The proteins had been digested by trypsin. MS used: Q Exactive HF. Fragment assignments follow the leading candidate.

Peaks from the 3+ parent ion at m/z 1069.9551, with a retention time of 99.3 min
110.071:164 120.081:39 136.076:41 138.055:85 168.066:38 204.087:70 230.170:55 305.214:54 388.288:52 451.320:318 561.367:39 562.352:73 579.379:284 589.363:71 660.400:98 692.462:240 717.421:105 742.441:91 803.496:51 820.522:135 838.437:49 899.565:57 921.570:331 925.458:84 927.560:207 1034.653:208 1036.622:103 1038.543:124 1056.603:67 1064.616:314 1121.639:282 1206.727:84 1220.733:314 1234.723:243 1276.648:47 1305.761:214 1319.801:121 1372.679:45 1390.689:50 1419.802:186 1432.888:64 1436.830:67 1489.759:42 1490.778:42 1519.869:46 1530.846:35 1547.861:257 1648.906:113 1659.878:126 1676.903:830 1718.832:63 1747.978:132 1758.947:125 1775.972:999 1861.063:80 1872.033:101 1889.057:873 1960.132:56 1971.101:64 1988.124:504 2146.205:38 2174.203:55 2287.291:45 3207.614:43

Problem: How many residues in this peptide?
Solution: It contains 24 residues.

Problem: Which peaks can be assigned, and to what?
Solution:
- y1, 451.32
- y2, 579.38
- y3, 692.46
- y4, 820.52
- y5, 921.57
- y6, 1034.65
- y7, 1220.73
- y8, 1319.80
- y9, 1432.89
- b3, 589.36
- b4, 660.40
- b5, 717.42
- b7, 927.56
- b8, 1064.62
- b9, 1121.64
- b10, 1234.72
- b11, 1305.76
- b12, 1419.80
- b13, 1547.86
- b14, 1676.90
- b15, 1775.97
- b16, 1889.06
- b17, 1988.12
- b18, 2174.20
- b19, 2287.29
- y2-NH3, 562.35
- y4-NH3, 803.50
- b13-NH3, 1530.85
- b14-NH3, 1659.88
- b15-NH3, 1758.95
- b16-NH3, 1872.03
- b17-NH3, 1971.10
- a3, 561.37
- a7, 899.57
- a8, 1036.62
- a10, 1206.73
- a13, 1519.87
- a14, 1648.91
- a15, 1747.98
- a16, 1861.06
- a17, 1960.13
- a18, 2146.21
- imm. H, 110.07
- whole tag, 305.21

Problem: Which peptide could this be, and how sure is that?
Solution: (tmtpro)-NGLAGPLHGLANQEVLVWLTQLQK(tmtpro) - secure